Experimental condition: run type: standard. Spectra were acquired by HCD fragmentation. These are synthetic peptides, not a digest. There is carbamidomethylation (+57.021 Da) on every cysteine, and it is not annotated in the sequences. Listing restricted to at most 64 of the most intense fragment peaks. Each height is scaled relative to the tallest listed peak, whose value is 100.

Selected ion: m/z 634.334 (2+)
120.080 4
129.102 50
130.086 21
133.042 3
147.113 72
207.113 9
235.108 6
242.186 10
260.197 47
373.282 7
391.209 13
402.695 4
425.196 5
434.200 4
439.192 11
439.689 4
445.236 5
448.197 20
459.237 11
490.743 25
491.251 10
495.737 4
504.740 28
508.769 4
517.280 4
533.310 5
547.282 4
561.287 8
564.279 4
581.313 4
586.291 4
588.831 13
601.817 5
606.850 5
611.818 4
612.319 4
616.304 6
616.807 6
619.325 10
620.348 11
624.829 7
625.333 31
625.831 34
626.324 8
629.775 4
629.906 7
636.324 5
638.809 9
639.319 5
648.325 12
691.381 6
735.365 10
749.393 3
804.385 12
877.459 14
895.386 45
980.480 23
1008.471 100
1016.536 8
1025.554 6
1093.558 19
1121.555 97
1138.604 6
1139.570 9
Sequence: SFRWASCLLK
Match probability: 0.99
Also possible: n/a
Formula: C58H90N16O14S
Calculated mass: 1266.6543 Da
Observed mass: 1266.653 Da
Interpreted peaks: 147.11 y1, 260.20 y2, 373.28 y3, 533.31 y4, 620.35 y5, 691.38 y6, 877.46 y7, 517.28 y8++, 235.11 b2, 391.21 b3, 648.33 b5, 735.37 b6, 895.39 b7, 448.20 b7++, 1008.47 b8, 504.74 b8++, 1121.56 b9, 561.29 b9++, 129.10 y1-H2O, 130.09 y1-NH3, 242.19 y2-H2O, 1016.54 y8-NH3, 508.77 y8-NH3++, 439.19 b7-H2O++, 439.69 b7-NH3++, 495.74 b8-H2O++, 207.11 a2, 980.48 a8, 1093.56 a9, 625.33 precursor-H2O++, 120.08 immonium F, 133.04 immonium C(cam), 625.83 precursor-H2O++ M+1